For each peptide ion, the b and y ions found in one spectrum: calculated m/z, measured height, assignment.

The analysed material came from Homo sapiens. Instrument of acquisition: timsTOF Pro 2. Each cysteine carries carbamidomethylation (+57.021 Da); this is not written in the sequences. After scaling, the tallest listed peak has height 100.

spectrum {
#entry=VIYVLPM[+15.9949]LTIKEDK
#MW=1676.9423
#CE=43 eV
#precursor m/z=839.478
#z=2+
376.223=88 <b3>
391.182=53 <y3>
475.292=68 <b4>
519.277=38 <y4>
588.376=69 <b5>
632.361=31 <y5>
685.428=77 <b6>
733.409=66 <y6>
832.464=48 <b7>
846.493=52 <y7>
993.529=47 <y8>
1090.581=100 <y9>
1203.665=37 <y10>
1302.734=57 <y11>
1465.797=57 <y12>
}

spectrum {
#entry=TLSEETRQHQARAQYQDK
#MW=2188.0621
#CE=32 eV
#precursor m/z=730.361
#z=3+
553.262=63 <y4>
560.256=84 <b5>
686.839=72 <y11^2>
900.443=70 <b15^2>
908.458=100 <y7>
944.456=62 <y15^2>
979.496=46 <y8>
987.972=81 <y16^2>
1021.986=89 <b17^2>
}

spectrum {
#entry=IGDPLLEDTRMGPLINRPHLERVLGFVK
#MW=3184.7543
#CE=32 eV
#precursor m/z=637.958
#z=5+
286.140=62 <b3>
383.193=52 <b4>
409.766=38 <y7^2>
450.271=34 <y4>
496.277=46 <b5>
609.361=45 <b6>
621.313=100 <b11^2>
725.936=10 <y12^2>
811.435=37 <b15^2>
818.525=28 <y7>
947.567=41 <y8>
954.478=50 <b9>
973.078=67 <y17^2>
}

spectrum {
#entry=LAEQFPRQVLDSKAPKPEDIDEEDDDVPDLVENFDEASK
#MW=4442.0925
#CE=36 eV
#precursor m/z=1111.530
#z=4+
682.322=100 <y12^2>
696.320=71 <y6>
939.405=81 <y8>
1038.474=53 <y9>
1363.638=80 <y12>
}

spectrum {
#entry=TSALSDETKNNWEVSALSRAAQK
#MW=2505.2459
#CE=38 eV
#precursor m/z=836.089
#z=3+
260.124=66 <b3>
346.208=60 <y3>
373.208=100 <b4>
387.235=54 <y7^2>
422.754=33 <y8^2>
460.240=64 <b5>
515.804=5 <y10^2>
573.347=43 <y5>
575.267=49 <b6>
580.325=52 <y11^2>
581.273=27 <b11^2>
660.379=37 <y6>
730.386=40 <y13^2>
738.834=50 <b13^2>
773.463=33 <y7>
787.408=50 <y14^2>
788.368=45 <b14^2>
844.500=61 <y8>
851.455=46 <y15^2>
901.979=14 <y16^2>
923.945=43 <b17^2>
931.532=30 <y9>
966.500=50 <y17^2>
1024.014=45 <y18^2>
1030.600=39 <y10>
1067.530=82 <y19^2>
1081.030=31 <b20^2>
1116.548=52 <b21^2>
1124.072=49 <y20^2>
1159.643=39 <y11>
1161.538=48 <b11>
1180.578=53 <b22^2>
}

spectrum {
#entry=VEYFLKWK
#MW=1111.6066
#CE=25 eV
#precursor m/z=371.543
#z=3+
229.118=54 <b2>
333.192=52 <y2>
392.182=31 <b3>
461.287=100 <y3>
507.276=37 <y7^2>
539.250=31 <b4>
574.371=31 <y4>
721.440=40 <y5>
884.503=38 <y6>
}

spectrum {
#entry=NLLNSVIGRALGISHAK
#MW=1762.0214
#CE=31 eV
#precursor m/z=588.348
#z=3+
218.150=3 <y2>
228.134=6 <b2>
341.218=13 <b3>
355.209=10 <y3>
442.241=24 <y4>
455.261=3 <b4>
476.788=11 <y9^2>
484.288=10 <b9^2>
505.299=13 <y10^2>
519.806=8 <b10^2>
542.293=8 <b5>
555.325=12 <y5>
561.841=17 <y11^2>
576.348=9 <b11^2>
611.375=10 <y12^2>
612.346=6 <y6>
641.362=9 <b6>
654.891=30 <y13^2>
704.917=10 <b14^2>
711.912=58 <y14^2>
725.430=4 <y7>
754.446=5 <b7>
768.454=100 <y15^2>
773.447=12 <b15^2>
796.468=6 <y8>
824.996=10 <y16^2>
1009.590=6 <y10>
1038.605=6 <b10>
1122.674=4 <y11>
}

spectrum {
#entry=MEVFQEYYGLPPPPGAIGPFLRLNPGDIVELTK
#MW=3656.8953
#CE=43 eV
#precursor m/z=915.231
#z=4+
490.287=99 <y4>
635.286=83 <b5>
764.328=77 <b6>
885.001=76 <y16^2>
927.392=64 <b7>
1005.573=99 <y19^2>
1147.476=33 <b9>
1151.152=100 <y22^2>
1199.678=58 <y23^2>
}